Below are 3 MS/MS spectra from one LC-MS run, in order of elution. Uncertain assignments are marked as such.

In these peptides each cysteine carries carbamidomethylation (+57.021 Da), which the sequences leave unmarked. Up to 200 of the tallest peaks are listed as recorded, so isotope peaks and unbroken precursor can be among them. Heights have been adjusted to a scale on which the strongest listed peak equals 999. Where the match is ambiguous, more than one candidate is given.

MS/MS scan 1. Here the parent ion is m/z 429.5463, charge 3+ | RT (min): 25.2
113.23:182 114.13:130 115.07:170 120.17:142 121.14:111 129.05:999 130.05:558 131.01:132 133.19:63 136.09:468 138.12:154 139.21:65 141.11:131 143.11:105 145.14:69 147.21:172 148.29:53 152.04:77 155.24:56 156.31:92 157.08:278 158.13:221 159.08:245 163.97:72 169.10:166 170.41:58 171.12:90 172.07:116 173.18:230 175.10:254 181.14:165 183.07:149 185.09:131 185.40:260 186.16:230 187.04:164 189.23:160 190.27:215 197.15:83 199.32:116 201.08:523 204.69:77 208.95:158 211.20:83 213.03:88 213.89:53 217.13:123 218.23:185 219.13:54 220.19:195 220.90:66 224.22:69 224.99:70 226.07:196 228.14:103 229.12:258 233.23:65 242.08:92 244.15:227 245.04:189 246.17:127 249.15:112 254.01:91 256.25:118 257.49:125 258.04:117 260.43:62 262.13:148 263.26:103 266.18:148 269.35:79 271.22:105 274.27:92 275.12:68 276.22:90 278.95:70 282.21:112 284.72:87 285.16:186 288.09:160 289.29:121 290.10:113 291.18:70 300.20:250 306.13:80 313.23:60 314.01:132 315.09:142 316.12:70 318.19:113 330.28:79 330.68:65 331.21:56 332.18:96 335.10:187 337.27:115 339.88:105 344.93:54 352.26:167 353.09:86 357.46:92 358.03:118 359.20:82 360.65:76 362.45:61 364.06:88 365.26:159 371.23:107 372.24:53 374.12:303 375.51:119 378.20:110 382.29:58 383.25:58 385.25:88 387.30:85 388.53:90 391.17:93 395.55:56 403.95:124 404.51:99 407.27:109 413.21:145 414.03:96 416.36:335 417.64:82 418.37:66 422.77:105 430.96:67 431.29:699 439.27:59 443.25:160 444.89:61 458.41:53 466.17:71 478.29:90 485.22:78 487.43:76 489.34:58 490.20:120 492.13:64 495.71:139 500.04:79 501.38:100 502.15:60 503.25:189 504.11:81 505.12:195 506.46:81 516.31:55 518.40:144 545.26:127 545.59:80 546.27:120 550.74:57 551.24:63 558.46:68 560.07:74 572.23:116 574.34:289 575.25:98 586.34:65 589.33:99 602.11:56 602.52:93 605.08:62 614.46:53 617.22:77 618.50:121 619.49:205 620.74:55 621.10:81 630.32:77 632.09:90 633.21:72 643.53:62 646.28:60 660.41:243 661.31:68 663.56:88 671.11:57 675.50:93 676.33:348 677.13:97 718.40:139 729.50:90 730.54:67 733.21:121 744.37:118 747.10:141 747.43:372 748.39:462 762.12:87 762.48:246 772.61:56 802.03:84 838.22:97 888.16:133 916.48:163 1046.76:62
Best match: EQGTAAPSADALR
P(correct): 0.45
Also possible: AEVAEEAAAAGAAR (confidence 0.10); other (confidence 0.45)
Another sequence also explains some of the peaks.
Fragment assignments for the leading candidate:
y_1: 175.10
y_2: 288.09
y_5: 545.26
y_7: 729.50
y_7(2+): 365.26
b_2: 258.04
b_3: 315.09
b_4: 416.36
b_9(2+): 407.27

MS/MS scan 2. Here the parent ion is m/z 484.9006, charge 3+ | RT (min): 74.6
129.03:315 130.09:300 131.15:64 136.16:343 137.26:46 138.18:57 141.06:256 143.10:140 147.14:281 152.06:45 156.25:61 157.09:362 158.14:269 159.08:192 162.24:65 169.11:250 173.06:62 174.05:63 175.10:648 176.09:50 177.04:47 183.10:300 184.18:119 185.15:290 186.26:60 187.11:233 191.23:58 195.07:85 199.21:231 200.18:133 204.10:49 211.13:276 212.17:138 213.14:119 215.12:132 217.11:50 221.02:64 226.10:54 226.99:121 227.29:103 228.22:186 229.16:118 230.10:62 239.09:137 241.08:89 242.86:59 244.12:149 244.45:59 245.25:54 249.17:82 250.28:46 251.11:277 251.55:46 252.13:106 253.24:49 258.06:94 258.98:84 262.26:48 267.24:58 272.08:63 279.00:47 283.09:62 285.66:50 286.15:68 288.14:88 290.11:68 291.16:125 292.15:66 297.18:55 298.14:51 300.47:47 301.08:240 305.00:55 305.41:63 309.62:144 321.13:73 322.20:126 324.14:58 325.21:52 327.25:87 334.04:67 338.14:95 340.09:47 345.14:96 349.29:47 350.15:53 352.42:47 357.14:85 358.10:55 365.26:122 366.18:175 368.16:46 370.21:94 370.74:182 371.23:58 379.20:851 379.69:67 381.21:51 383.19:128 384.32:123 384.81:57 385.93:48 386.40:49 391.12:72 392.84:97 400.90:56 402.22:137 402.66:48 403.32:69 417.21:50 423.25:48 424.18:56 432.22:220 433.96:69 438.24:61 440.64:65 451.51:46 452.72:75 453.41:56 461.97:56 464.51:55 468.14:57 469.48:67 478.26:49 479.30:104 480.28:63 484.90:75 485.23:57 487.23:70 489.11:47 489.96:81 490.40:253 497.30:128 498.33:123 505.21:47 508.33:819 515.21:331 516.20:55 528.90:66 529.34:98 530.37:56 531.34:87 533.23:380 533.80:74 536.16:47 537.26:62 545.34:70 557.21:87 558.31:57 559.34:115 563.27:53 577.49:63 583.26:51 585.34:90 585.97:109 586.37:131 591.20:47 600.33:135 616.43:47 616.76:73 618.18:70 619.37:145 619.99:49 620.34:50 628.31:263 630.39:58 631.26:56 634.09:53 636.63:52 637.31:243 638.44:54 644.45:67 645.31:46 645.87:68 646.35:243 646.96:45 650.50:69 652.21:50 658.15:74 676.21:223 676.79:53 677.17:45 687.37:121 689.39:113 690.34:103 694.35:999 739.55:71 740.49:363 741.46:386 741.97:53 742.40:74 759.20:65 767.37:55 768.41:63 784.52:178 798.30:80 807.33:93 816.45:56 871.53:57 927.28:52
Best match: MYHTLLGEEGFR
P(correct): 0.99
Bonds covered: 9 of 11
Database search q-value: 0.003
Source protein: Aminopeptidase N (AB1Y20_007280, A0AB34IX24)
Position in protein: 425-436
Fragment assignments:
y_1: 175.10
y_2: 322.20
y_3: 379.20
y_4: 508.33
y_5: 637.31
y_6: 694.35
y_7: 807.33
b_3: 432.22
b_4: 533.23
b_5: 646.35
b_7: 816.45
y_1-18: 157.09
b_4-18: 515.21
b_5-18: 628.31
immonium Y: 136.16
b_4-18 iso1: 516.20
y_5 iso1: 638.44

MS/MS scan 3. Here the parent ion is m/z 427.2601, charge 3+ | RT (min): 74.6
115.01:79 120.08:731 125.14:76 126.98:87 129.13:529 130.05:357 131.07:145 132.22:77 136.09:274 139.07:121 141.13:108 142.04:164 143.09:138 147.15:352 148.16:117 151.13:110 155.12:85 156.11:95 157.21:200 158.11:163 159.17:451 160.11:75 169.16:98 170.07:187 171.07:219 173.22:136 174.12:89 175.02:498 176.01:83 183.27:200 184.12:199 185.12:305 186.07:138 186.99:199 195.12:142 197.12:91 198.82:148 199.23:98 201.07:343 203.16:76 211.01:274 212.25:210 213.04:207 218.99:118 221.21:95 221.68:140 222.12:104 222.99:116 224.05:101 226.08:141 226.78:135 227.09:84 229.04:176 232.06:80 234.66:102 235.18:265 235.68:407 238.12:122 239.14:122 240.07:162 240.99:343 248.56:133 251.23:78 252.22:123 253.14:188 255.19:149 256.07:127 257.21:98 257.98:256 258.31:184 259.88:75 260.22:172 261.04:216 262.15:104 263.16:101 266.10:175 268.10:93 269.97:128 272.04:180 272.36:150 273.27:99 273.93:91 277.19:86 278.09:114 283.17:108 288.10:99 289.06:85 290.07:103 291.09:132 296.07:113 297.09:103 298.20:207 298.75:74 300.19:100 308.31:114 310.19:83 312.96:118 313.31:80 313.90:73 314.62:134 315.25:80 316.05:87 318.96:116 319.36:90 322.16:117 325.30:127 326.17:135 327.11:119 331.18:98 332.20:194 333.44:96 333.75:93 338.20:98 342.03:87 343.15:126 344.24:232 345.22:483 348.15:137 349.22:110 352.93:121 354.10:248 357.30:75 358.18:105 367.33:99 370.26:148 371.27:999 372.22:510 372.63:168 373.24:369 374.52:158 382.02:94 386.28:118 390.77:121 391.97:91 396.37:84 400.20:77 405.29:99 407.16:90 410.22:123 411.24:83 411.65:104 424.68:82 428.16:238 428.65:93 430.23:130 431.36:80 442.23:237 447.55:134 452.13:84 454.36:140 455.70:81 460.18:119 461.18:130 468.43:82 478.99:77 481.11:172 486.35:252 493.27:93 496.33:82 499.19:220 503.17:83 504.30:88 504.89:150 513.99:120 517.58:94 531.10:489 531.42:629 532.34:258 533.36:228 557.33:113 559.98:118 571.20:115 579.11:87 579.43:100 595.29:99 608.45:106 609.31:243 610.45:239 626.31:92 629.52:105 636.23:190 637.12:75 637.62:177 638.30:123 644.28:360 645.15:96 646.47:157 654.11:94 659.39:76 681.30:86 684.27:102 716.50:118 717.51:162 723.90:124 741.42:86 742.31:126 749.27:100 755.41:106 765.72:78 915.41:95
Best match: not identified

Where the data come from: Sample source (organism): Prymnesium parvum. Digested with trypsin. The measurements used Orbitrap Fusion as the mass spectrometer and HCD for fragmentation. Expect fragment mass errors of up to 0.5 m/z.